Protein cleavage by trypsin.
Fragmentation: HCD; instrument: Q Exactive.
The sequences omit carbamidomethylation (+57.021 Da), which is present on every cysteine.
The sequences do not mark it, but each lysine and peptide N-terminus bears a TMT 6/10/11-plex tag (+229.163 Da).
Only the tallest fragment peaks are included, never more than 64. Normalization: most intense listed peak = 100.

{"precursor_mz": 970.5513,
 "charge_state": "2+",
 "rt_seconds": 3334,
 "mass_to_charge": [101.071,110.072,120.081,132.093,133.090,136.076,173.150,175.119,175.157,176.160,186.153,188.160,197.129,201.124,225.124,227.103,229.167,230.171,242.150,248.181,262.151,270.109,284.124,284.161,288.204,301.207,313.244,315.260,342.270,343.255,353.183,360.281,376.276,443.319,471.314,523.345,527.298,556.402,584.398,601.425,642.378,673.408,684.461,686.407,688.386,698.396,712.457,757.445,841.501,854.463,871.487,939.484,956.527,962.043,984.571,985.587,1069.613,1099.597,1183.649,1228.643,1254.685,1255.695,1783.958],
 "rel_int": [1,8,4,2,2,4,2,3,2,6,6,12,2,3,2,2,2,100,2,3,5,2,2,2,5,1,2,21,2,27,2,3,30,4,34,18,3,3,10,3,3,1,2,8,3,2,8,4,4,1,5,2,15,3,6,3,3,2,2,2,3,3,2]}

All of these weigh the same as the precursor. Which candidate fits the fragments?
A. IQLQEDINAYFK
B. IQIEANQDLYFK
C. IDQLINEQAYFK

(A)
Matched b and y ion counts: 17 for A, 7 for B and 7 for C.

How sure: near certain, 99%
Peak identities: 101.071 imm(Q), 120.081 imm(F), 136.076 imm(Y), 230.171 tag ion, 242.150 internal-QL, 315.260 a1, 343.255 b1, 376.276 y1, 443.319 a2, 471.314 b2, 523.345 y2, 556.402 a3, 584.398 b3, 684.461 a4, 686.407 y3, 712.457 b4, 757.445 y4, 841.501 b5, 854.463 y5-17, 871.487 y5, 956.527 b6, 962.043 precursor-17^2, 984.571 y6, 1069.613 b7, 1099.597 y7, 1183.649 b8, 1228.643 y8, 1254.685 b9, 1255.695 b9 iso1